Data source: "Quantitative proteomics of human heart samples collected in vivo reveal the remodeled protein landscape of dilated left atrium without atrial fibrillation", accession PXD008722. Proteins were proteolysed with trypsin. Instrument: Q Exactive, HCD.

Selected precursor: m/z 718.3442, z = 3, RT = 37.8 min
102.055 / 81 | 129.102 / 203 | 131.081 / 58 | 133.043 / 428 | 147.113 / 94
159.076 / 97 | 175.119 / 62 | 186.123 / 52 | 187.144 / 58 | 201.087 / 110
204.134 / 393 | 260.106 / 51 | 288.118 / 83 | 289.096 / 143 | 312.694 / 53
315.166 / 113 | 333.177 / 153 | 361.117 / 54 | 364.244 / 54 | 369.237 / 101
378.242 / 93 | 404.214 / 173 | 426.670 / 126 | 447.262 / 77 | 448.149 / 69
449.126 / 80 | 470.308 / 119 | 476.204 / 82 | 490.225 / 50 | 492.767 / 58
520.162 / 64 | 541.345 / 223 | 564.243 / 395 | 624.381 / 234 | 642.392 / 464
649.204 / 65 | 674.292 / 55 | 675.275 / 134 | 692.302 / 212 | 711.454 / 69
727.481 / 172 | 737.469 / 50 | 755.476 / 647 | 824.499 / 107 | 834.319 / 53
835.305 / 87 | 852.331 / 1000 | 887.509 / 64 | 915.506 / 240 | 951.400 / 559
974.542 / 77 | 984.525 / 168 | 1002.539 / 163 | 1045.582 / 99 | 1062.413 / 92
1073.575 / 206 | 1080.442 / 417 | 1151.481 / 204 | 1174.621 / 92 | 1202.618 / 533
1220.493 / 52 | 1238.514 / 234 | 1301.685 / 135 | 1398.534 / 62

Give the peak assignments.
852.331 is y7+, 755.476 is b7+, 951.400 is y8+, 1202.618 is b11+, 642.392 is b6+, 133.043 is imm C(cam), 1080.442 is y9+, 564.243 is y5+, 204.134 is y2+, 915.506 is b8+, 624.381 is b6-H2O+, 1238.514 is y11+, 541.345 is b5+, 692.302 is y6+, 1073.575 is b10+, 1151.481 is y10+, 129.102 is y1-H2O+, 404.214 is y4+, 727.481 is a7+, 984.525 is b9-H2O+, 1002.539 is b9+, 333.177 is y3+, 289.096 is int(C(+57.02)Q), 1301.685 is b12+, 675.275 is y6-NH3+, 426.670 is y7++, 470.308 is b4+, 315.166 is y3-H2O+, 201.087 is int(AE), 369.237 is b7-H2O++, 1045.582 is a10+, 159.076 is int(SA), 147.113 is y1+, 378.242 is b7++, 1174.621 is a11+, 835.305 is y7-NH3+, 288.118 is int(SAE), 476.204 is y8++, 102.055 is imm E, 449.126 is int(C(+57.02)QC(+57.02)), 974.542 is a9+, 448.149 is int(C(+57.02)SAE), 887.509 is a8+, 520.162 is int(C(+57.02)QC(+57.02)A), 1398.534 is y12+, 131.081 is int(SA-CO), 492.767 is b9-H2O++, 674.292 is y6-H2O+, 361.117 is int(C(+57.02)AE), 312.694 is b6-H2O++, 834.319 is y7-H2O+, 1220.493 is y11-H2O+, 186.123 is y2-H2O+, 260.106 is int(VC(+57.02)), 737.469 is b7-H2O+

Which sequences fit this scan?
SRLLATLC(+57.02)SAEVC(+57.02)QC(+57.02)AEGK
Estimated confidence: high